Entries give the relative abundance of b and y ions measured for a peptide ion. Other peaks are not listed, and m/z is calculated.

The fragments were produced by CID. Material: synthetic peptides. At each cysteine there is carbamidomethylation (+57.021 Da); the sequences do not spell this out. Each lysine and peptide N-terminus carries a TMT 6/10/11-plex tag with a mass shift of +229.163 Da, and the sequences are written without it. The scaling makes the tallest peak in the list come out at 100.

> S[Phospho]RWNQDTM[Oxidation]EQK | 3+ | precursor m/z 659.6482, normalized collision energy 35
#1 633.377 <100> y3
#2 881.460 <61> y5
#3 548.742 <42> b6^2
#4 504.334 <33> y2
#5 853.392 <27> b4
#6 376.276 <26> y1
#7 491.229 <20> b5^2
#8 737.305 <17> b9^2
#9 801.334 <14> b10^2
#10 790.888 <11> y10^2
#11 780.412 <10> y4
#12 427.200 <8> b4^2
#13 996.487 <8> y6
#14 619.798 <7> y8^2
#15 553.270 <6> b2
#16 370.178 <5> b3^2
#17 397.169 <5> b1
#18 441.234 <5> y5^2
#19 672.784 <5> b8^2
#20 712.838 <5> y9^2
#21 390.710 <4> y4^2
#22 498.747 <4> y6^2
#23 739.349 <4> b3
#24 562.776 <3> y7^2
#25 981.451 <3> b5
#26 1124.546 <3> y7
#27 1096.477 <2> b6
#28 277.138 <1> b2^2
#29 317.192 <1> y3^2
#30 1238.588 <1> y8

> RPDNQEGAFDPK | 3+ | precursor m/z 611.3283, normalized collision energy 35
#1 680.328 <100> b10^2
#2 473.328 <67> y2
#3 299.679 <13> b3^2
#4 485.251 <9> b6^2
#5 549.281 <8> b8^2
#6 588.355 <8> y3
#7 598.351 <7> b3
#8 376.276 <5> y1
#9 513.762 <3> b7^2
#10 622.815 <3> b9^2
#11 735.424 <3> y4
#12 863.482 <3> y6
#13 1234.627 <3> y9
#14 356.701 <2> b4^2
#15 386.271 <2> b1
#16 420.730 <2> b5^2
#17 806.461 <2> y5
#18 1359.649 <2> b10
#19 237.168 <1> y2^2
#20 432.245 <1> y6^2
#21 728.855 <1> b11^2

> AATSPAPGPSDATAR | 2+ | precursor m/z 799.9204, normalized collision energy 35
#1 1039.517 <100> y11
#2 728.414 <83> b6
#3 871.427 <70> y9
#4 418.241 <60> y4
#5 560.324 <57> b4
#6 1181.600 <51> b11
#7 473.292 <36> b3
#8 1126.549 <35> y12
#9 1227.596 <28> y13
#10 372.244 <27> b2
#11 1298.634 <25> y14
#12 301.207 <21> b1
#13 882.488 <9> b8
#14 942.464 <9> y10
#15 1424.722 <8> b14
#16 717.353 <7> y7
#17 774.374 <7> y8
#18 436.217 <6> y9^2
#19 533.268 <4> y5
#20 657.377 <3> b5
#21 1066.573 <3> b10
#22 1252.637 <3> b12
#23 1353.685 <3> b13
#24 347.204 <2> y3
#25 359.180 <1> y7^2
#26 620.300 <1> y6
#27 825.467 <1> b7

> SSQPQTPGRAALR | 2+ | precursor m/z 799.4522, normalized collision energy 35
#1 532.293 <100> b3
#2 712.396 <73> b12^2
#3 1423.786 <73> b12
#4 858.452 <58> b6
#5 757.404 <50> b5
#6 740.453 <42> y7
#7 1066.612 <42> y10
#8 584.817 <31> b9^2
#9 641.355 <31> y12^2
#10 404.234 <27> b2
#11 533.809 <27> y10^2
#12 430.277 <23> y4
#13 317.202 <19> b1
#14 421.254 <19> y8^2
#15 655.854 <19> b11^2
#16 841.500 <15> y8
#17 586.378 <12> y5
#18 597.839 <12> y11^2
#19 620.336 <12> b10^2
#20 629.346 <12> b4
#21 643.400 <12> y6
#22 1168.627 <12> b9
#23 359.240 <8> y3
#24 1012.526 <8> b8
#25 1194.670 <8> y11
#26 1239.664 <4> b10
#27 1310.701 <4> b11

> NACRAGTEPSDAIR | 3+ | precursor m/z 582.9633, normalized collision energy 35
#1 694.825 <100> b11^2
#2 730.344 <41> b12^2
#3 545.269 <38> b8^2
#4 658.352 <34> y6
#5 359.240 <27> y3
#6 787.394 <20> y7
#7 786.885 <16> b13^2
#8 561.299 <14> y5
#9 473.235 <8> y9^2
#10 366.195 <6> b4^2
#11 731.382 <6> b4
#12 175.119 <5> y1
#13 474.267 <4> y4
#14 575.281 <4> b3
#15 702.338 <4> y13^2
#16 344.213 <3> b1
#17 415.250 <3> b2
#18 480.748 <3> b7^2
#19 637.311 <3> b10^2
#20 945.464 <3> y9
#21 1016.501 <3> y10
#22 329.680 <2> y6^2
#23 401.713 <2> b5^2
#24 508.754 <2> y10^2
#25 593.795 <2> b9^2
#26 666.820 <2> y12^2
#27 288.203 <1> y2
#28 430.224 <1> b6^2
#29 444.725 <1> y8^2
#30 802.419 <1> b5
#31 888.442 <1> y8
#32 1089.531 <1> b8

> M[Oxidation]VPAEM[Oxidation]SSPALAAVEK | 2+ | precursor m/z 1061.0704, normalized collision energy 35
#1 1645.867 <100> y14
#2 1027.635 <78> y8
#3 476.274 <49> b2
#4 746.461 <38> y5
#5 675.424 <34> y4
#6 505.318 <31> y2
#7 1201.699 <31> y10
#8 377.206 <28> b1
#9 376.276 <27> y1
#10 773.406 <26> b5
#11 604.387 <24> y3
#12 823.437 <23> y14^2
#13 1114.667 <23> y9
#14 1348.734 <22> y11
#15 1094.506 <19> b8
#16 1745.865 <18> b15
#17 859.545 <17> y6
#18 872.971 <16> y15^2
#19 1007.474 <12> b7
#20 1375.680 <12> b11
#21 1744.935 <12> y15
#22 1446.717 <10> b12
#23 1616.823 <10> b14
#24 1517.754 <9> b13
#25 644.364 <8> b4
#26 920.442 <7> b6
#27 1477.777 <7> y12
#28 1262.596 <6> b10
#29 930.582 <5> y7
#30 1548.814 <5> y13
#31 674.871 <3> y11^2
#32 601.353 <2> y10^2
#33 573.327 <1> b3
#34 774.911 <1> y13^2

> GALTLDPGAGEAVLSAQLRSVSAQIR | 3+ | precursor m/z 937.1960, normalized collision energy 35
#1 1005.558 <100> y20^2
#2 800.472 <39> b6
#3 1170.138 <3> y23^2
#4 471.313 <2> b3
#5 572.361 <2> b4
#6 685.445 <2> b5
#7 916.532 <2> y8
#8 1063.072 <2> y21^2
#9 1119.614 <2> y22^2
#10 1226.680 <2> y24^2
#11 358.229 <1> b2
#12 799.970 <1> y15^2
#13 1025.583 <1> b9
#14 1211.647 <1> b11
#15 1262.198 <1> y25^2
#16 1318.234 <1> b25^2

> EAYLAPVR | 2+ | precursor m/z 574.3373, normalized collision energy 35
#1 777.434 <100> b5
#2 706.397 <48> b4
#3 789.462 <40> y7
#4 973.556 <26> b7
#5 593.313 <25> b3
#6 718.425 <17> y6
#7 359.213 <16> b1
#8 430.250 <13> b2
#9 175.119 <11> y1
#10 555.361 <11> y5
#11 442.277 <10> y4
#12 371.240 <7> y3
#13 874.487 <7> b6
#14 359.716 <1> y6^2

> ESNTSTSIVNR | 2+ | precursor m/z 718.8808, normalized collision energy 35
#1 1078.549 <100> y10
#2 1049.531 <74> b8
#3 1262.643 <61> b10
#4 1148.600 <60> b9
#5 936.447 <52> b7
#6 359.213 <47> b1
#7 776.426 <40> y7
#8 877.474 <39> y8
#9 560.288 <36> b3
#10 991.517 <36> y9
#11 661.335 <31> b4
#12 849.415 <27> b6
#13 689.394 <26> y6
#14 446.245 <23> b2
#15 748.367 <23> b5
#16 588.346 <17> y5
#17 388.230 <12> y3
#18 501.314 <9> y4
#19 289.162 <6> y2

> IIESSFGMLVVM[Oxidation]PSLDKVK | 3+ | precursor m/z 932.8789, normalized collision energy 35
#1 1244.798 <100> y7
#2 416.805 <64> y3^2
#3 622.903 <64> y7^2
#4 963.535 <45> b7
#5 1094.575 <45> b8
#6 1207.659 <36> b9
#7 1306.728 <36> b10
#8 745.954 <27> y9^2
#9 1227.691 <27> y18^2
#10 1405.796 <27> b11
#11 376.276 <18> y1
#12 585.381 <18> b3
#13 696.420 <18> y8^2
#14 832.602 <18> y3
#15 947.629 <18> y4
#16 1106.628 <18> y16^2
#17 1161.646 <18> b17^2
#18 1391.833 <18> y8
#19 1490.902 <18> y9
#20 343.254 <9> b1
#21 456.338 <9> b2
#22 672.413 <9> b4
#23 759.445 <9> b5
#24 795.489 <9> y10^2
#25 906.513 <9> b6
#26 946.062 <9> y13^2
#27 1147.745 <9> y6
#28 1171.149 <9> y17^2
#29 1211.181 <9> b18^2
#30 1552.832 <9> b12

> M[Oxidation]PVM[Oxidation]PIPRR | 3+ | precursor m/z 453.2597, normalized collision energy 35
#1 428.273 <100> y3
#2 638.410 <40> y5
#3 720.362 <40> b4
#4 319.708 <20> y5^2
#5 592.330 <20> b8^2

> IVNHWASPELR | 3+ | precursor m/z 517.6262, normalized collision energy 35
#1 672.367 <100> y6
#2 693.424 <54> b4
#3 440.256 <51> b5^2
#4 632.338 <51> b9^2
#5 347.216 <50> b4^2
#6 288.203 <49> y2
#7 601.330 <46> y5
#8 475.774 <33> b6^2
#9 556.366 <31> b3
#10 858.447 <20> y7
#11 417.246 <7> y3
#12 429.727 <6> y7^2
#13 175.119 <3> y1
#14 442.323 <3> b2
#15 498.257 <3> y8^2
#16 688.880 <3> b10^2
#17 257.653 <2> y4^2
#18 555.278 <2> y9^2
#19 343.254 <1> b1
#20 567.817 <1> b8^2
#21 604.812 <1> y10^2
#22 950.541 <1> b6

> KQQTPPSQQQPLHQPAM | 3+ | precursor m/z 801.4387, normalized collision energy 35
#1 696.350 <100> y6
#2 1043.084 <27> b14^2
#3 910.525 <24> b12^2
#4 979.055 <23> b13^2
#5 780.385 <14> y14^2
#6 805.457 <13> b10^2
#7 741.427 <11> b9^2
#8 944.593 <11> b4
#9 729.862 <8> y13^2
#10 472.800 <7> b4^2
#11 677.398 <5> b8^2
#12 793.403 <5> y7
#13 318.148 <3> y3
#14 422.276 <3> b3^2
#15 681.335 <3> y12^2
#16 853.983 <3> b11^2
#17 446.207 <2> y4
#18 569.853 <2> b6^2
#19 583.266 <2> y5
#20 587.428 <2> b1
#21 613.369 <2> b7^2
#22 843.545 <2> b3
#23 1458.716 <2> y13
#24 715.487 <1> b2
#25 844.415 <1> y15^2